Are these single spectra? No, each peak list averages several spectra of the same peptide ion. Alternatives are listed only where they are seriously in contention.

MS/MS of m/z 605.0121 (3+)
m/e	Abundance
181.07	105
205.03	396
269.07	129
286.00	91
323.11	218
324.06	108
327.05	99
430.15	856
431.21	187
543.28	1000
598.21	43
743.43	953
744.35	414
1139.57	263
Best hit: GVFEQLPEAVSLLALAR 0.90
Modifications: none; Molecular formula: C83H137N21O24; Monoisotopic mass: 1812.0145 Da; Explained intensity: 77%; Order taken from the database: G1-L6, P7-V10, S11-L12, A14-R17
Annotation: 286.00: b(3)-H2O, 430.15: y(4), 431.21: y(4)+i, 543.28: y(5), 743.43: y(7), 744.35: y(7)+i, 1139.57: y(11)

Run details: Source species: Zea mays. The spectra were recorded with HCD fragmentation. The fragment scans are low resolution (about ±0.5 m/z).